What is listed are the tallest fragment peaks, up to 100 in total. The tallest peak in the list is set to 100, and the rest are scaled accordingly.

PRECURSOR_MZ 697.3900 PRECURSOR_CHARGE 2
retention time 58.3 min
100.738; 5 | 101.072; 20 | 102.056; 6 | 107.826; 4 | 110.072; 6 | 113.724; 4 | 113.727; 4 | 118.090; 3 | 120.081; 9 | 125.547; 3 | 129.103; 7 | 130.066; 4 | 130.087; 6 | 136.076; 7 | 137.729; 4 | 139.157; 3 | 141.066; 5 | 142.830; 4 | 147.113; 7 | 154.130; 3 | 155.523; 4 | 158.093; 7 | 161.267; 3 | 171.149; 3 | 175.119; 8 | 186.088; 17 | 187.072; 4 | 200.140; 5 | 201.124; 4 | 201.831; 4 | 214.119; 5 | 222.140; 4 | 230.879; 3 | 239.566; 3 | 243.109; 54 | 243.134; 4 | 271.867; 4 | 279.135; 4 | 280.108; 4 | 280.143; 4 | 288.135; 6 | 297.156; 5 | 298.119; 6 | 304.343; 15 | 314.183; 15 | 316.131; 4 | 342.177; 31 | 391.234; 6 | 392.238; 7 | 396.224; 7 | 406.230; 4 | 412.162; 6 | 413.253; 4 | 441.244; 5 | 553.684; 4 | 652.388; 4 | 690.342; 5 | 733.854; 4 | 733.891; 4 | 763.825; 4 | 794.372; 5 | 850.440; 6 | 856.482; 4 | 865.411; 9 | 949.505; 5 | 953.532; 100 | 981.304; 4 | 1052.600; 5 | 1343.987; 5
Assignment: GGQVVPGFGHAVLR
Confidence: 90%
Molecular formula: C63H100N20O16; Calculated monoisotopic mass: 1392.7626 Da; Intensity explained: 53%; Backbone bonds with an ion: 6 of 13; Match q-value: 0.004; Observed mass: 1392.765 Da; Stretches of unproven order: G1-Q3, G7-F8, G9-L13
Fragment ions: {"y9": 953.532, "b3": 243.109, "b4": 342.177, "imm. Q": 101.072, "int GQ": 186.088, "a4": 314.183, "imm. F": 120.081, "y1": 175.119, "y1-NH3": 158.093, "imm. H": 110.072, "y10": 1052.600, "b5": 441.244, "y6": 652.388, "y8": 856.482, "a5": 413.253}

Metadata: The protease here was trypsin. Acquired on Q Exactive.